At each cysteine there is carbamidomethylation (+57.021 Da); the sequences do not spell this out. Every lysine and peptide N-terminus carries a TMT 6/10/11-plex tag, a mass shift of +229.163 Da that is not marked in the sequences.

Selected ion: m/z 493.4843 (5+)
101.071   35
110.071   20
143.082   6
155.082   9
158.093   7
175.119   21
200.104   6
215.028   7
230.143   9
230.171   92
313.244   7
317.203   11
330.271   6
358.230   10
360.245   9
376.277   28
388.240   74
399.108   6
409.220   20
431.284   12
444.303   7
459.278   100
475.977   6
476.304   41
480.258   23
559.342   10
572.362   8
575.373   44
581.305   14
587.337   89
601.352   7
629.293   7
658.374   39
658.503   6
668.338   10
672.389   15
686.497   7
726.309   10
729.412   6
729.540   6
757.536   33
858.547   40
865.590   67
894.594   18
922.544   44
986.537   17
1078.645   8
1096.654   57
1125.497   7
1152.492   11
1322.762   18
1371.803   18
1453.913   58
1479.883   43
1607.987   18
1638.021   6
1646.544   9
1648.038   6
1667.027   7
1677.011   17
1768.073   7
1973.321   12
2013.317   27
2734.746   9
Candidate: KVAHSDKPGSTSTASFR 99%
Modified residues: only the fixed ones | Chemical formula: C99[13C]12H182N27[15N]3O32 | Precursor mass error: +0.0 ppm | Intensity explained: 31% | Bond coverage: 11 of 16 | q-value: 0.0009 | Source protein: Vesicle-associated membrane protein-associated protein A (VAPA, Q9P0L0) | Protein positions: 205-221 | Organism: Homo sapiens | Neutral mass: 2462.385 Da | Stretches of unproven order: K1-V2, S5-D6, P8-G9, S10-T11, S15-F16
Annotated peaks:
101.071   35 ?
110.071   20 imm H
143.082   6 ?
155.082   9 ?
158.093   7 y1-NH3
175.119   21 y1
200.104   6 ?
215.028   7 ?
230.143   9 ?
230.171   92 intact tag
313.244   7 ?
317.203   11 ?
330.271   6 ?
358.230   10 ?
360.245   9 ?
376.277   28 ?
388.240   74 ?
399.108   6 ?
409.220   20 y3
431.284   12 ?
444.303   7 ?
459.278   100 ?
475.977   6 ?
476.304   41 ?
480.258   23 y4
559.342   10 ?
572.362   8 ?
575.373   44 ?
581.305   14 y5
587.337   89 ?
601.352   7 ?
629.293   7 ?
658.374   39 ?
658.503   6 a2
668.338   10 y6
672.389   15 ?
686.497   7 b2
726.309   10 ?
729.412   6 ?
729.540   6 a3
757.536   33 b3
858.547   40 ?
865.590   67 ?
894.594   18 b4
922.544   44 ?
986.537   17 ?
1078.645   8 b6-H2O
1096.654   57 b6
1125.497   7 ?
1152.492   11 ?
1322.762   18 ?
1371.803   18 ?
1453.913   58 b7
1479.883   43 ?
1607.987   18 b9
1638.021   6 ?
1646.544   9 ?
1648.038   6 ?
1667.027   7 ?
1677.011   17 b10-H2O
1768.073   7 ?
1973.321   12 ?
2013.317   27 ?
2734.746   9 ?

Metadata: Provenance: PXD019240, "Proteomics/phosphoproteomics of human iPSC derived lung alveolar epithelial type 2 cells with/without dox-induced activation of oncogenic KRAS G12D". Species of origin: Homo sapiens. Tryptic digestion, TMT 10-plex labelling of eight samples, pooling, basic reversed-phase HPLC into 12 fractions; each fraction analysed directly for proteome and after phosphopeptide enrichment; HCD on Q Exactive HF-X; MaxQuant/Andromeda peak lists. The peptides come from proteins digested with trypsin. The instrument was Q Exactive HF-X. Charge deconvolution was applied to those fragments whose charge was readable.